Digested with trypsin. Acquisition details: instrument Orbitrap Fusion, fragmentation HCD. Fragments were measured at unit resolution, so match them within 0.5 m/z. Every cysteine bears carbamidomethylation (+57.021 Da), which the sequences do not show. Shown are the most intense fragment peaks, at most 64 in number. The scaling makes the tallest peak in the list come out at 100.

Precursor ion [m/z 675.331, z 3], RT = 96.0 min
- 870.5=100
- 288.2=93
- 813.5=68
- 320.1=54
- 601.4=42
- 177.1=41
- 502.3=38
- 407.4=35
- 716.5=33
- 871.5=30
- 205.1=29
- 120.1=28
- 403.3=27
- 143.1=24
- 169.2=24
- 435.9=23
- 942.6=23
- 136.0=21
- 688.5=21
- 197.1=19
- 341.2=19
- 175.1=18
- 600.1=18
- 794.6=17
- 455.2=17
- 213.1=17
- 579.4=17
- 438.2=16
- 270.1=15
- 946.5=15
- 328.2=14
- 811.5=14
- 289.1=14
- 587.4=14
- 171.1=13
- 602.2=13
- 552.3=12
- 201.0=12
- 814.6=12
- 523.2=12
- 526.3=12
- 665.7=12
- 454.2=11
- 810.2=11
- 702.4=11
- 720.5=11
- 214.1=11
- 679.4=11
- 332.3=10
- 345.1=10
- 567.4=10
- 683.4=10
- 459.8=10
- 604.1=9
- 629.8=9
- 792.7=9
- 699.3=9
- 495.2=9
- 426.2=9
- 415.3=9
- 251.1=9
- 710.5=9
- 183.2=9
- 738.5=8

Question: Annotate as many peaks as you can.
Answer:
m/z 120.1: F immonium
m/z 136.0: Y immonium
m/z 175.1: y1
m/z 177.1: a2
m/z 205.1: b2
m/z 288.2: y2
m/z 320.1: b3
m/z 403.3: y3
m/z 407.4: y7++
m/z 435.9: y8++
m/z 455.2: a4
m/z 502.3: y4
m/z 552.3: a5
m/z 601.4: y5
m/z 602.2: y5 isotope
m/z 679.4: b6
m/z 716.5: y6
m/z 811.5: b16++
m/z 813.5: y7
m/z 814.6: y7 isotope
m/z 870.5: y8
m/z 871.5: y8 isotope

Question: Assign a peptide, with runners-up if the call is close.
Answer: GFDYPVMSGSIGPDVVDIR
Assignment confidence: very strong, 99%

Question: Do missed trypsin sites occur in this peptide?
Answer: None.

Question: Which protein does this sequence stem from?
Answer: Citrate synthase (N4G62_05980, A0ABU5LPD0, Sphingomonas sanguinis), residues 13 to 31 (not unique: other genes encoding it, 2).